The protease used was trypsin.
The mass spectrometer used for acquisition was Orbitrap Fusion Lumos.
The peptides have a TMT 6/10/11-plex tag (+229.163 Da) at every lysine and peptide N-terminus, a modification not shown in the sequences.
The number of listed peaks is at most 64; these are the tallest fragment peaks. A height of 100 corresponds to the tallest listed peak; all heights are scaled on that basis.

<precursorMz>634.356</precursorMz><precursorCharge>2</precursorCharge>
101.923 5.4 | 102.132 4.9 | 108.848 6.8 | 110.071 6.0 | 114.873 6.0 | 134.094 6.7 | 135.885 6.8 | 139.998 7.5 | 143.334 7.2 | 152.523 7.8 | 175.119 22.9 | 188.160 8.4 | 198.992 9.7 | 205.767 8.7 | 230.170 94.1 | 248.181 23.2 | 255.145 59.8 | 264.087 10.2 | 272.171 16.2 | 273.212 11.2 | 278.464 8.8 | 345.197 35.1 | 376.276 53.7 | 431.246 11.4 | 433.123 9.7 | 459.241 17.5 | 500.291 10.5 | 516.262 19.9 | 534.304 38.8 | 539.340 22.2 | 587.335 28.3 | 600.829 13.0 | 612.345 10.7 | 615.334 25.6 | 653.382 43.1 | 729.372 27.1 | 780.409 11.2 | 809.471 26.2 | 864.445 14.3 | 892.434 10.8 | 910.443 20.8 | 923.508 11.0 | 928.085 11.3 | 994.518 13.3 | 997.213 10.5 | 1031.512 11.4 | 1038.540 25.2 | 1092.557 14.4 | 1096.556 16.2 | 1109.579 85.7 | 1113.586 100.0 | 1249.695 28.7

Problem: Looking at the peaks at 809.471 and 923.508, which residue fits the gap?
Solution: The spacing of 114.037 matches asparagine (N), whose residue mass is 114.043.

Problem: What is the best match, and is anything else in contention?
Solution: DNGVNYK [firm]

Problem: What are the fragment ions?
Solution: 230.17 tag ion; 345.20 b1+; 376.28 y1+; 431.25 a2+; 459.24 b2+; 516.26 b3+; 539.34 y2+; 587.34 a4+; 615.33 b4+; 653.38 y3+; 729.37 b5+; 809.47 y5+; 864.45 a6+; 892.43 b6+; 923.51 y6+

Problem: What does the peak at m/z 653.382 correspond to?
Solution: m/z 653.382 represents y3+, namely the last 3 residues (NYK), charge 1+.